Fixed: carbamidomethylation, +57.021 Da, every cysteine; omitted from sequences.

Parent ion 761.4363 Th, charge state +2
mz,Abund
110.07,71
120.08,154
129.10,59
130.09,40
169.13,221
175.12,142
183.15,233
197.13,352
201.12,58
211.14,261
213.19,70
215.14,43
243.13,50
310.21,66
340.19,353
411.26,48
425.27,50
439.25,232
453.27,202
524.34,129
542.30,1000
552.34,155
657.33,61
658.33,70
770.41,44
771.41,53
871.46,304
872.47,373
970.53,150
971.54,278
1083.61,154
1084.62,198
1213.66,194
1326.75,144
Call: VPLELVTIDPAAQR
Assignment confidence: high, 99%
Close rivals: none close
PTMs: none | Molecular formula: C68H116N18O21 | Precursor error: +1.2 ppm | Backbone bonds with an ion: 9 of 13 | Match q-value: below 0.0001 | Observed mass: 1520.858 Da | Residues whose order the peaks leave open: V1-P2, P10-Q13
Fragment assignments: 169.13 [a(2)] | 175.12 [y(1)] | 183.15 [internal PL-CO] | 197.13 [b(2)] | 201.12 [internal VT] | 211.14 [internal PL] | 215.14 [internal TI] | 243.13 [internal LE] | 310.21 [b(3)] | 340.19 [internal PLE] | 411.26 [a(4)] | 439.25 [b(4)] | 453.27 [internal PLEL] | 524.34 [a(5)] | 542.30 [y(5)] | 552.34 [b(5)] | 657.33 [y(6)] | 770.41 [y(7)] | 871.46 [y(8)] | 970.53 [y(9)] | 1083.61 [y(10)] | 1084.62 [y(10) iso1]

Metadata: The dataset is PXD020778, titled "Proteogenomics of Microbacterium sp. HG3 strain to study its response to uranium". Taxon: Microbacterium sp. Conditions of this sample: strain: HG3. The peptides result from digestion with trypsin. Instrument | Q Exactive HF.